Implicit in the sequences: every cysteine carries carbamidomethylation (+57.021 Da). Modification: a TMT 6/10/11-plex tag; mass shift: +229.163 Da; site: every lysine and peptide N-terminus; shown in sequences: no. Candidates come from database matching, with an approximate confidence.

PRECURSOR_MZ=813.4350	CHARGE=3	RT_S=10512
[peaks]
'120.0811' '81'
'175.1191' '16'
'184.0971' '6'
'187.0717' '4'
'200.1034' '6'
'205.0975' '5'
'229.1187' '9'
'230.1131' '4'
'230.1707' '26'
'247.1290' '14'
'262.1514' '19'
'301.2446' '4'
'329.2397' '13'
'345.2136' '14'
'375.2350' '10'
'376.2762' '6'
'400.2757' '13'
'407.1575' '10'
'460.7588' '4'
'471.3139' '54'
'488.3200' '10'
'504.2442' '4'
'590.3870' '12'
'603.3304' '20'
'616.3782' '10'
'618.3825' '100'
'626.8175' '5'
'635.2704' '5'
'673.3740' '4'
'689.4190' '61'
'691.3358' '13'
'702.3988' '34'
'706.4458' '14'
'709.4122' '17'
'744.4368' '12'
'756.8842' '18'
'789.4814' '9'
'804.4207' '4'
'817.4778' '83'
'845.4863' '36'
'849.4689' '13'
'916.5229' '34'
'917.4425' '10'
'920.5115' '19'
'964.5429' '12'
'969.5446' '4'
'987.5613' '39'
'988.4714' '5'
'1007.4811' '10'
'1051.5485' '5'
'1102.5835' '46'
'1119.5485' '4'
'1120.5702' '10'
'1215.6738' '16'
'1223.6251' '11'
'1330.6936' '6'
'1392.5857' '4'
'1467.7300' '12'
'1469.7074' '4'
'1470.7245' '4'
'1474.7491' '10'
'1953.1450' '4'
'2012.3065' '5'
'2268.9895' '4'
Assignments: y1 +R at 175.12, y2 +S at 262.15, y3 +L at 375.24, y4 +L at 488.32, y5 +Q at 616.38, y6 +Q at 744.44, y7 +T at 845.49, y8 +A at 916.52, y9 +A at 987.56, y10 +D at 1102.58, y11 +L at 1215.67, y12 +D at 1330.69, y14 +GS at 1474.75, b1 +V at 329.24, b2 +A at 400.28, b3 +A at 471.31, b4 +F at 618.38, b5 +A at 689.42, b6 +Q at 817.48, b7 +F at 964.54, b10 +GSD at 1223.63, y9-H2O at 969.54, a1 at 301.24, a4 at 590.39, a6 at 789.48, DA internal at 187.07, AQ internal at 200.10, FG internal at 205.10, DL internal at 229.12, TQ internal at 230.11, FGSD internal at 407.16, immonium F at 120.08, cleaved tag at 230.17
Top hit: VAAFAQFGSDLDAATQQLLSR, 99%
Modified residues: only the fixed ones; Molecular formula: C105[13C]4H173N28[15N]O34; Calculated mass: 2437.2804 Da; Matched intensity: 73%; Bonds covered: 19 of 20; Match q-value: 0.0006; Protein: ATP synthase F(1) complex subunit alpha, mitochondrial (ATP5F1A, P25705); Organism: Homo sapiens; Precursor neutral mass: 2437.283 Da; Termini: one end was not made by the enzyme

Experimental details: The sample was sourced from Homo sapiens. Recorded for this sample: material: lung tissue; clinical group: never-smoker lung adenocarcinoma without EGFR or ALK alteration; extract: tryptic peptides, high-pH reversed-phase fraction, global proteome; fraction: 12. The digestion used trypsin. Measured on Q Exactive (HCD).